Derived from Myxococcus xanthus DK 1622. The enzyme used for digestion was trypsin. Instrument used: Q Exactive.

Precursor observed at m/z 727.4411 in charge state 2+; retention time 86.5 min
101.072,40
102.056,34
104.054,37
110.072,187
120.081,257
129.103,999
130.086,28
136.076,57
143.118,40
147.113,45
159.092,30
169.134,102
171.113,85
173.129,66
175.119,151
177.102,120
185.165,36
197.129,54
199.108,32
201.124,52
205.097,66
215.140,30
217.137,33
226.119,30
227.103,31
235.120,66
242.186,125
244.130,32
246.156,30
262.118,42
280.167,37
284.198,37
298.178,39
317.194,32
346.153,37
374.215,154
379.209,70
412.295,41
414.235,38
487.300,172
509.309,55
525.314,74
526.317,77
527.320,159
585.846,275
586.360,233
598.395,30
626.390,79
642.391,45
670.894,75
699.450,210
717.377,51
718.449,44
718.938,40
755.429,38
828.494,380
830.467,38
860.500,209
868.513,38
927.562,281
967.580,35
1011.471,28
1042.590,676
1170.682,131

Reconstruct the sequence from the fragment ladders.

The precursor's neutral mass is 1452.868 Da, given m/z 727.4411 and charge 2+.

y ions, from the C-terminus, starting at water plus a proton (19.018):
y1 175.119: +156.101 = R
y2 246.156: +71.037 = A
y3 317.194: +71.038 = A
y4 374.215: +57.021 = G
y5 487.300: +113.085 = L/I
y6 586.360: +99.060 = V
y7 699.450: +113.090 = L/I
y8 828.494: +129.044 = E
y9 927.562: +99.068 = V
y10 1042.590: +115.028 = D
y11 1170.682: +128.092 = K
Delta mass, final y ion to intact peptide (MH+): 283.19 = a gap of unknown composition

b series from the N-terminal end, starting value H+ (1.007):
b2 171.113: +170.106 = a gap that could be A + V, or G + L/I
b3 284.198: +113.085 = L/I
b4 412.295: +128.097 = K
b5 527.320: +115.025 = D
b6 626.390: +99.070 = V
b7 755.429: +129.039 = E
b8 868.513: +113.084 = L/I
b9 967.580: +99.067 = V

From these steps alone: <gap 170.106>LKDVELVLGAAR. Mass does not tell L from I, so L stands for either.

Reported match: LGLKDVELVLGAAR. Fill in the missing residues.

170.106 = LG (calculated 170.106)
Whole peptide: calculated 1452.866 Da, measured 1452.868.

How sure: 0.99
Fragment annotation: imm E 102.056; a2 143.118; b2 171.113; y1 175.119; int. LK 242.186; int. KD 244.130; y2 246.156; b3 284.198; y3 317.194; y4 374.215; b4 412.295; int. GLKD 414.235; y5 487.300; b5-H2O 509.309; b5 527.320; y11^2 585.846; y6 586.360; a6 598.395; b6 626.390; y12^2 642.391; y13^2 670.894; y7 699.450; b7 755.429; y8 828.494; b8 868.513; y9 927.562; b9 967.580; y10 1042.590; y11 1170.682